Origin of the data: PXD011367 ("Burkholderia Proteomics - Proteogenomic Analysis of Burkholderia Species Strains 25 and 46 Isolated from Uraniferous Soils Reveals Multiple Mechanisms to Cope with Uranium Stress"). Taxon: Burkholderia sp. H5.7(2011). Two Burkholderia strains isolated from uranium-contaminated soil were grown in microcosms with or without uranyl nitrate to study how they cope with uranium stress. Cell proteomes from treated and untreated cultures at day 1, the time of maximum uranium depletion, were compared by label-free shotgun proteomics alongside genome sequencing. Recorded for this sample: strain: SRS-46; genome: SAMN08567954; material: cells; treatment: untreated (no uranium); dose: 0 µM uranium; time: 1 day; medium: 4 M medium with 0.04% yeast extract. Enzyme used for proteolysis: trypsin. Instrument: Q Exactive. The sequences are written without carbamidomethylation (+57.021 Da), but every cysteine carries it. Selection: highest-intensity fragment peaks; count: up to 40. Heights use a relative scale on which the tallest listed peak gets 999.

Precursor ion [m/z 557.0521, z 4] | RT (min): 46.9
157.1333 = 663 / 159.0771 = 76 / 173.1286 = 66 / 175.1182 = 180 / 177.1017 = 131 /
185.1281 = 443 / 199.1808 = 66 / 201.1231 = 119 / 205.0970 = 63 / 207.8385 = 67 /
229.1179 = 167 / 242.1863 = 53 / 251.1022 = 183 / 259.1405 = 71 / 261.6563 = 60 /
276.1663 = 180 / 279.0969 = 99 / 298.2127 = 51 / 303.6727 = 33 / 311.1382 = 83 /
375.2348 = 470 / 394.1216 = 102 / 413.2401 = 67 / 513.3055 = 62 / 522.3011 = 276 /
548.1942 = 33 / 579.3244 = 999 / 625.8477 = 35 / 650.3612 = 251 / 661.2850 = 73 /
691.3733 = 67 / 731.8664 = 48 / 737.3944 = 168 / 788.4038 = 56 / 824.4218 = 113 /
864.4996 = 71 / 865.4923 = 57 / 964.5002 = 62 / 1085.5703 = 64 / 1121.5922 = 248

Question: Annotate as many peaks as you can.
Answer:
- y1+ +R, 175.1182
- y2+ +T, 276.1663
- y3+ +V, 375.2348
- y4+ +F, 522.3011
- y4++, 261.6563
- y5+ +G, 579.3244
- y6+ +A, 650.3612
- y7+ +S, 737.3944
- y8+ +S, 824.4218
- y11+ +PSL, 1121.5922
- y18++, 964.5002
- b2+ +AL, 185.1281
- b3+ +I, 298.2127
- b4+ +D, 413.2401
- y2-NH3+, 259.1405
- a2+, 157.1333
- int. SA, 159.0771
- int. SL-CO, 173.1286
- int. GF-CO, 177.1017
- int. SL, 201.1231
- int. GF, 205.0970
- int. ID, 229.1179
- int. LK, 242.1863
- int. DY-CO, 251.1022
- int. DY, 279.0969
- int. DYD, 394.1216

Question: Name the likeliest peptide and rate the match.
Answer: ALIDYDATLKPSLSSAGFVTR
Reliability: high, 99%

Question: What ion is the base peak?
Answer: The annotation at m/z 579.3244 is y5+, which stands for the last 5 residues (GFVTR), charge 1+.

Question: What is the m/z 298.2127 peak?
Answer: The peak at m/z 298.2127 is the ion b3+, which here means the first 3 residues (ALI), charge 1+.

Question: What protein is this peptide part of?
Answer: Small ribosomal subunit protein uS9 (rpsI, A0A0J5WJ52, Burkholderia cepacia), residues 86 to 106.